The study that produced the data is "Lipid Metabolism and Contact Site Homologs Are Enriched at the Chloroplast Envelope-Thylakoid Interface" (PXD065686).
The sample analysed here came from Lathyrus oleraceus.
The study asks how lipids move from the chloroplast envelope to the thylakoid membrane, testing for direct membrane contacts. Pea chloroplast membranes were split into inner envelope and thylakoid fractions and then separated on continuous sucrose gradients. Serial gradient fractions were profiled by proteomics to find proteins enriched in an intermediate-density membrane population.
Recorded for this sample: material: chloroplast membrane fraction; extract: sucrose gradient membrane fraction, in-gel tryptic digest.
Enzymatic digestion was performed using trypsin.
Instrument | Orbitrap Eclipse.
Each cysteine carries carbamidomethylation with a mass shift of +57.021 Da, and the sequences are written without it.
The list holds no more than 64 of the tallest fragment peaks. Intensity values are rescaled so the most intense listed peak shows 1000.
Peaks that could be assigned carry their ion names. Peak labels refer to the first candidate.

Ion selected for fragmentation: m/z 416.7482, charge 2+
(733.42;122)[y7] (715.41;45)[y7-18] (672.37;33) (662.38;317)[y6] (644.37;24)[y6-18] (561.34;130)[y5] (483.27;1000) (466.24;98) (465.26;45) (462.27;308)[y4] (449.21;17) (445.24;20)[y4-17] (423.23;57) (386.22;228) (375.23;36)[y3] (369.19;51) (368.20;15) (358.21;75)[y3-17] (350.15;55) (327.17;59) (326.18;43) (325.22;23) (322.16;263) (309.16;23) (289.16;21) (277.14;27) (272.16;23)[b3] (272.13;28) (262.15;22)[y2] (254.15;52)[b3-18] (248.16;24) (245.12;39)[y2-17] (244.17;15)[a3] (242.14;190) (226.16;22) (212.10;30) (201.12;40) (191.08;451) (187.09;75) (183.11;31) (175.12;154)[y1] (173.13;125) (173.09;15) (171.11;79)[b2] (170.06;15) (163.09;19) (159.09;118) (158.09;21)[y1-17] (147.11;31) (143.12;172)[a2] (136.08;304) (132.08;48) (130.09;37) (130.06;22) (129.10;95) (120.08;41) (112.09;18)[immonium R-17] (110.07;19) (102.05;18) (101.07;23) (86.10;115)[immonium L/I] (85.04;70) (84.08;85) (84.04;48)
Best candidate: VATVSLSR (99%)
Mods: none | Molecular formula: C35H65N11O12 | Precursor error: +0.5 ppm | Share of listed intensity explained: 30% | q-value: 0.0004 | Organism: Pisum sativum | Observed mass: 831.482 Da | Order taken from the database: none